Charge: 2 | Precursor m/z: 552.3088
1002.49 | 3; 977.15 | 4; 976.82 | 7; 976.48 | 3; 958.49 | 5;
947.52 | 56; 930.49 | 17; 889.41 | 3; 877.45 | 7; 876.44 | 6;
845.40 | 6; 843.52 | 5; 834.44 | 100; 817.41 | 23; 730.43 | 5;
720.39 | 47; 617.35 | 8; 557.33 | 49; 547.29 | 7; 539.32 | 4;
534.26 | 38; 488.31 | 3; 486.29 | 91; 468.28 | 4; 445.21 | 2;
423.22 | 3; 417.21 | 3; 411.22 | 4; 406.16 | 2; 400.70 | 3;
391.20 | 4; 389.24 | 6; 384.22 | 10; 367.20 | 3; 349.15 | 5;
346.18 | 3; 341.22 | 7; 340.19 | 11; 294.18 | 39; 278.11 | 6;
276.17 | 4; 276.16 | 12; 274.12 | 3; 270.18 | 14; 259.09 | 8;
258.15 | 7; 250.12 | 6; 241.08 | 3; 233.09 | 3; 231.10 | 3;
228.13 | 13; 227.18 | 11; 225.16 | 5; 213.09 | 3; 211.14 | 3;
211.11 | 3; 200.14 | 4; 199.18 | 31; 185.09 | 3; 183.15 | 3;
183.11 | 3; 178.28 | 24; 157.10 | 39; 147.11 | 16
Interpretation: (carb)-LLNYAPLEK
Match confidence: 85%
Not ruled out: none of these (15%)
Molecular formula: C51H82N12O15
Backbone bonds with an ion: 8 of 8
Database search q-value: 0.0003
Protein's organism: Homo sapiens
Precursor neutral mass: 1102.603 Da
Order not shown by the fragments: none
Assigned peaks:
- y1, 147.11
- y2, 276.16
- y3, 389.24
- y4, 486.29
- y5, 557.33
- y6, 720.39
- y7, 834.44
- y8, 947.52
- b1, 157.10
- b2, 270.18
- b3, 384.22
- b4, 547.29
- y2-H2O, 258.15
- y4-H2O, 468.28
- y5-H2O, 539.32
- y7-NH3, 817.41
- y8-NH3, 930.49
- b3-NH3, 367.20
- int PL-CO, 183.15
- int LN-CO, 200.14
- int PL, 211.14
- int LN, 228.13
- int NY-CO, 250.12
- int NY, 278.11
- int PLE, 340.19
- int NYA, 349.15
- int LNY, 391.20
- int APLE, 411.22

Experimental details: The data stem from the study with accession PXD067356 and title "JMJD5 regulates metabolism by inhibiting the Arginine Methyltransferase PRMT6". The study covers Homo sapiens and Mus musculus. The enzyme used for digestion was trypsin. Note that the data were acquired on Orbitrap Fusion Lumos with HCD fragmentation.